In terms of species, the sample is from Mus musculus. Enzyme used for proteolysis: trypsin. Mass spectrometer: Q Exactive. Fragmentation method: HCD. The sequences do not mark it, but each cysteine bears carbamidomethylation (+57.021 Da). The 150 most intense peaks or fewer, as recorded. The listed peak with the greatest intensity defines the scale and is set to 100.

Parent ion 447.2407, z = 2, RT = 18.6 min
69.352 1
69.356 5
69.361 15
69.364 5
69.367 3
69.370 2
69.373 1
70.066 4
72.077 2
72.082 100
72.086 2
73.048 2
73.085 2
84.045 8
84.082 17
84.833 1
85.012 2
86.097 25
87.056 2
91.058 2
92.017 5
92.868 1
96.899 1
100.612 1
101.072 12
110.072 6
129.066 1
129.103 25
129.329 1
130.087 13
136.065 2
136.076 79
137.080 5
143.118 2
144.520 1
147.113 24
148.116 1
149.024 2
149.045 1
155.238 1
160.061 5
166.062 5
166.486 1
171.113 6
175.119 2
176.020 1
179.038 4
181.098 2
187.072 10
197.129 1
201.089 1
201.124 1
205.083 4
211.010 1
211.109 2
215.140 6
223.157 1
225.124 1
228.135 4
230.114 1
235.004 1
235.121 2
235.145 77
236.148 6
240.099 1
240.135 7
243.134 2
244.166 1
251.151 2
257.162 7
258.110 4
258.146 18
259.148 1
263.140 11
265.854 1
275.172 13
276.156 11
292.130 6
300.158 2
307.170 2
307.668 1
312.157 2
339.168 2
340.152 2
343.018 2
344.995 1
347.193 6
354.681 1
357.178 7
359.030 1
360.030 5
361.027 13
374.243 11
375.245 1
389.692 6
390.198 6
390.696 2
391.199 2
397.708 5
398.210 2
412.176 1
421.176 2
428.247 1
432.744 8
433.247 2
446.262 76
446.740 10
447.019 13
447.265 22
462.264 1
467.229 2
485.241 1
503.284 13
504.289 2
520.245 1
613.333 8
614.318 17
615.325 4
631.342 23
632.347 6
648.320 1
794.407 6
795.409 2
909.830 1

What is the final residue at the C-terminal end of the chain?
K = lysine.

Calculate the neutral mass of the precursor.
892.467 Da [(m/z − 1.00728) × 2].

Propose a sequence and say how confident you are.
VYQEVQK (confidence 0.99)

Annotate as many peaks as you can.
{"147.113": "y1", "275.172": "y2", "374.243": "y3", "503.284": "y4", "631.342": "y5", "794.407": "y6", "397.708": "y6²⁺", "263.140": "b2", "520.245": "b4", "129.103": "y1-H2O", "130.087": "y1-NH3", "257.162": "y2-H2O", "258.146": "y2-NH3", "613.333": "y5-H2O", "614.318": "y5-NH3", "307.170": "y5-H2O²⁺", "235.145": "a2", "228.135": "int VQ", "230.114": "int QE-CO", "240.099": "int QE-H2O", "258.110": "int QE", "292.130": "int YQ", "339.168": "int QEV-H2O", "357.178": "int QEV", "421.176": "int YQE", "72.082": "immonium V", "84.045": "immonium E-H2O", "84.082": "immonium K-NH3", "101.072": "immonium Q", "136.076": "immonium Y", "73.085": "immonium V+i", "137.080": "immonium Y+i", "148.116": "y1+i", "236.148": "a2+i", "259.148": "y2-NH3+i", "375.245": "y3+i", "398.210": "y6²⁺+i", "504.289": "y4+i", "615.325": "y5-NH3+i", "632.347": "y5+i", "795.409": "y6+i"}